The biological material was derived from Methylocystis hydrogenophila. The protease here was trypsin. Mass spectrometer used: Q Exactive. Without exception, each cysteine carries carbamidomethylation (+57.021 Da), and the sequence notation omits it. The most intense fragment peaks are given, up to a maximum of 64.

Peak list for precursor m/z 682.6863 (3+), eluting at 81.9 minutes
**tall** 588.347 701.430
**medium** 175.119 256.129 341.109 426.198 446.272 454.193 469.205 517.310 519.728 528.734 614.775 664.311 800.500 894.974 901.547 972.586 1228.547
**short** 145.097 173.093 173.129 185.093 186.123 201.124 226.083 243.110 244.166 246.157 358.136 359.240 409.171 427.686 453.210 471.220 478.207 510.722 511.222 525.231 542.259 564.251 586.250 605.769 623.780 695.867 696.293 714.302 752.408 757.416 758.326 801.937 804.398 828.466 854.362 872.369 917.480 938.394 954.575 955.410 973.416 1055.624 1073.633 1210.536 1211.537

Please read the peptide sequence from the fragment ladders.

For precursor m/z 682.6863 and charge 3+: neutral mass 2045.037 Da.

From a start of water plus a proton (19.018), the y ions read from the C-terminal end:
y1 175.119: +156.101 = R
y2 246.157: +71.038 = A
y3 359.240: +113.083 = L/I
y4 446.272: +87.032 = S
y5 517.310: +71.038 = A
y6 588.347: +71.037 = A
y7 701.430: +113.083 = L/I
y8 800.500: +99.070 = V
y9 901.547: +101.047 = T
y10 972.586: +71.039 = A
y11 1073.633: +101.047 = T
What remains between the final y ion and the whole peptide (MH+)? 972.41 = a gap that this step does not resolve

Stepping through the b ions from the N-terminus, beginning from a proton (1.007):
b2 243.110: +242.103 = a gap that fits N + Q (order open)
b3 358.136: +115.026 = D
b4 471.220: +113.084 = L/I
b5 542.259: +71.039 = A
b7 714.302: +172.043 = a gap that fits D + G (order open)
b9 872.369: +158.067 = a gap that fits A + S, or G + T (order open)
b10 973.416: +101.047 = T

That gives [242.103 Da]DLA[172.043 Da][158.067 Da]TTATVLAASLAR; these steps do not settle the rest. I and L are not distinguished.

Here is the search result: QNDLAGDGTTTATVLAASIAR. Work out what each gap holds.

- QN: calculated 242.102, observed 242.103
- GD: calculated 172.048, observed 172.043
- GT: calculated 158.069, observed 158.067
Peptide mass: 2045.039 Da (calculated).

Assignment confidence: very high
Peak identities: y1 at 175.119, y2 at 246.157, y3 at 359.240, y4 at 446.272, y5 at 517.310, y6 at 588.347, y7 at 701.430, y8 at 800.500, y9 at 901.547, y10 at 972.586, y11 at 1073.633, b2 at 243.110, b3 at 358.136, b4 at 471.220, b5 at 542.259, b7 at 714.302, b9 at 872.369, b10 at 973.416, y10-H2O at 954.575, y11-H2O at 1055.624, b2-NH3 at 226.083, b3-NH3 at 341.109, b4-H2O at 453.210, b4-NH3 at 454.193, b5-NH3 at 525.231, b7-H2O at 696.293, b9-H2O at 854.362, b10-H2O at 955.410, b13-H2O at 1228.547, internal-TA-CO at 145.097, internal-TA at 173.093, internal-TV-CO at 173.129, internal-TV at 201.124